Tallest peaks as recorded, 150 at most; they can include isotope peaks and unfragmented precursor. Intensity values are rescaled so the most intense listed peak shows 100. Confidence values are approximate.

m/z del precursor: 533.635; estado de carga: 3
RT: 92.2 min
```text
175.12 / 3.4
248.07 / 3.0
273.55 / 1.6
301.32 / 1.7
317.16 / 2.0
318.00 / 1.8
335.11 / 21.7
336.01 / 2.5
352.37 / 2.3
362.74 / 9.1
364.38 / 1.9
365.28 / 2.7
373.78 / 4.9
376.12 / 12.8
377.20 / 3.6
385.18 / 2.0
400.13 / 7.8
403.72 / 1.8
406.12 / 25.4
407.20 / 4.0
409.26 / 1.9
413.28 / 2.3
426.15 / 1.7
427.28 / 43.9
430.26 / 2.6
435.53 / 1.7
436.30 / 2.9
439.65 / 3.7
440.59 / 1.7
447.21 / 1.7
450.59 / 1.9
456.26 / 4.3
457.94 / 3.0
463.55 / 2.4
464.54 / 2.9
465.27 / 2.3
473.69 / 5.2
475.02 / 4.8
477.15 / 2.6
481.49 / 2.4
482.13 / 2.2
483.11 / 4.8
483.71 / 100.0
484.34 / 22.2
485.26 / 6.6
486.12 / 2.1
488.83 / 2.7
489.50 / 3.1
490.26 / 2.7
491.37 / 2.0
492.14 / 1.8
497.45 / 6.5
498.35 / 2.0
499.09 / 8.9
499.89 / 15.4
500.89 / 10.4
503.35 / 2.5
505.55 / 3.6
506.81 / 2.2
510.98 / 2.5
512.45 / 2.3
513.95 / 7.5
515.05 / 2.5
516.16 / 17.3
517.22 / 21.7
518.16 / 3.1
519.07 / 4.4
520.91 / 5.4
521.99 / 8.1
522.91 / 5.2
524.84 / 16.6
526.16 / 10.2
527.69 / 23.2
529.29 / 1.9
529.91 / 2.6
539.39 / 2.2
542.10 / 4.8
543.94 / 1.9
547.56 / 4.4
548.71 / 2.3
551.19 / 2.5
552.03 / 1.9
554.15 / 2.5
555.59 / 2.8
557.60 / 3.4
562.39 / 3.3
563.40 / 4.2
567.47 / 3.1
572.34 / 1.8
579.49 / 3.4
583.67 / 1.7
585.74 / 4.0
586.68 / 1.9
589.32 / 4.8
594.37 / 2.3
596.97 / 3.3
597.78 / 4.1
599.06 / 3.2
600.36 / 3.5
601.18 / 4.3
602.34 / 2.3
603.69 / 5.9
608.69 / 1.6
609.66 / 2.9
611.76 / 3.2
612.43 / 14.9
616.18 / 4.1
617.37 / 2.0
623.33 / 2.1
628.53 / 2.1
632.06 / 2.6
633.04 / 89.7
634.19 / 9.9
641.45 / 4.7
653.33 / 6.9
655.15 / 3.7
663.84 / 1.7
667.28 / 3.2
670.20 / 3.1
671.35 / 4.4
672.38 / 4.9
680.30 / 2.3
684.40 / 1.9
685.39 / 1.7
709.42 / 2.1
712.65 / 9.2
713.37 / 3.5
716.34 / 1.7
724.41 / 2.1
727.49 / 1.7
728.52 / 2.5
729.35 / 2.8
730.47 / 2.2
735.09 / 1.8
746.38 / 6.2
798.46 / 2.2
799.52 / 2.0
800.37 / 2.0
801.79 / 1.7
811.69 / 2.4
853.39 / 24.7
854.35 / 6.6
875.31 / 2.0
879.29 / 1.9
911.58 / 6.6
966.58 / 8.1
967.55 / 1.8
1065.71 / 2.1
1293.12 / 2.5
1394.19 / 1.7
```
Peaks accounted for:
- y1, 175.12
- y2, 335.11
- b6 2+, 362.74
- y3, 406.12
- y3 isotope, 407.20
- b7 2+, 427.28
- y8 2+, 473.69
- b8 2+, 483.71
- y4-H2O, 516.16
- y4-NH3, 517.22
- y4-NH3 isotope, 518.16
- p-H2O 3+, 527.69
- b11 2+, 633.04
- b5, 653.33
- b12 2+, 712.65
- b6, 724.41
- y6, 746.38
- b7, 853.39
- b7 isotope, 854.35
- y7, 875.31
- b8, 966.58
- b8 isotope, 967.55
Best match: (tmt)-AALPAAELVQAC(cam)R (99%)
Calculated mass: 1597.8813 Da
Bonds covered: 7 of 12
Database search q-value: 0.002
Protein: F-box only protein 2 (FBXO2, Q9UK22)
Location: 60-72
Species: Homo sapiens
Observed mass: 1597.883 Da
Specificity: one end was not made by the enzyme

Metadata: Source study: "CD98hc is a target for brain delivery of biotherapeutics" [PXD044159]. Sample organism: Homo sapiens. The enzyme used for digestion was trypsin. The spectra come from Orbitrap Fusion, and fragmentation was by CID. Fragment masses are of low resolution, good to about 0.5 m/z.